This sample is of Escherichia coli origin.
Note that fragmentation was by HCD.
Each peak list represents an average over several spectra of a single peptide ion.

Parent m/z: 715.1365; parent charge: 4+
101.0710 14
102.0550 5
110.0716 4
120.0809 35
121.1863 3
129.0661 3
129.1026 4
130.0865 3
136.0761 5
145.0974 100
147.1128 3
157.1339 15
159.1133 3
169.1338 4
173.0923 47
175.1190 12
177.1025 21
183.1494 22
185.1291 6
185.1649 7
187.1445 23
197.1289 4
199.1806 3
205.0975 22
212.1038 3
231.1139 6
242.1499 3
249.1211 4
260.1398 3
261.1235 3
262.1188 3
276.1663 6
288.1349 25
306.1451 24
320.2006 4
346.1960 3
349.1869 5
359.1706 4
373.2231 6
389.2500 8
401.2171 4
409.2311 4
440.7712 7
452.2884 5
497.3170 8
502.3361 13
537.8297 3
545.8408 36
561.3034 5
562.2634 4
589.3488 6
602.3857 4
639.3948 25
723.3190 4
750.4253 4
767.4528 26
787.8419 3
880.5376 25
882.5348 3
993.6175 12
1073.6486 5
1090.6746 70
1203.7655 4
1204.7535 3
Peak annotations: y1 175.1190, y2 276.1663, y3 389.2500, y4 502.3361, y5 639.3948, y5^2 320.2006, y6 767.4528, y7 880.5376, y7^2 440.7712, y8 993.6175, y8^2 497.3170, y9 1090.6746, y9^2 545.8408, y10 1203.7655, y10^2 602.3857, y6-NH3 750.4253, y9-NH3 1073.6486, AG internal 129.0661, TA-CO internal 145.0974, TA internal 173.0923, GF-CO internal 177.1025, GF internal 205.0975, FT-H2O internal 231.1139, LQ internal 242.1499, FT internal 249.1211, LM[Oxidation] internal 261.1235, GFT-H2O internal 288.1349, GFT internal 306.1451, PLLQ internal 452.2884, PLLQH internal 589.3488, Imm-Q 101.0710, Imm-H 110.0716, Imm-F 120.0809, y10+i 1204.7535
Putative IDs:
1. DLM[Oxidation]ASAQTGTGKTAGFTLPLLQHLITR (good, 90%)
Chemical formula: C125H209N35O39S
Calculated monoisotopic mass: 2856.5168 Da
Intensity explained: 78%
Bonds covered: 10 of 26
Source protein: ATP-dependent RNA helicase RhlE (rhlE, P25888)
Protein positions: 40-66
Organism: Escherichia coli
Residues whose order the peaks leave open: D1-T17